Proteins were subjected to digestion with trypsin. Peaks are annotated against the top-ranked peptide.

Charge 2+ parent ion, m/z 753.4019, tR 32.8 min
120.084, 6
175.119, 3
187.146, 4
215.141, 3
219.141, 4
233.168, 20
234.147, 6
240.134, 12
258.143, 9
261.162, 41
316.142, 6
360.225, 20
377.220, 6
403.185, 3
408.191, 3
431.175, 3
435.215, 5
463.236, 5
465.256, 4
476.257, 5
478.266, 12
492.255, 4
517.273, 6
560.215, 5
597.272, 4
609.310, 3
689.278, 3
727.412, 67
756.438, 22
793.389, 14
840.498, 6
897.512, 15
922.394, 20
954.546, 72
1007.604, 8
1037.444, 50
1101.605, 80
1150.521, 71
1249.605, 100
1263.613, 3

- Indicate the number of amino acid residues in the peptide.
  Number of residues: 14.

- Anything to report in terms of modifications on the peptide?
  Modifications to report: none.

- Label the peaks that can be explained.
  m/z 1101.61: y(10)
m/z 954.55: y(9)
m/z 727.41: y(6)
m/z 897.51: y(8)
m/z 240.13: b(3)-H2O
m/z 258.14: b(3)
m/z 840.50: y(7)
m/z 517.27: y(4)
m/z 120.08: F immonium
m/z 175.12: y(1)
m/z 609.31: b(6)

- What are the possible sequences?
  ASVFFGGLPIVQDR
Conf.: 99%

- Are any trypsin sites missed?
  It has none.

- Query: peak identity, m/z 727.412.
  m/z 727.412 is y(6): the last 6 residues (PIVQDR), charge 1+.

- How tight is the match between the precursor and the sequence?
  The error is -9.7 ppm, given a calculated m/z of 753.4092.

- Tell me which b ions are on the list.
  b3 and b6.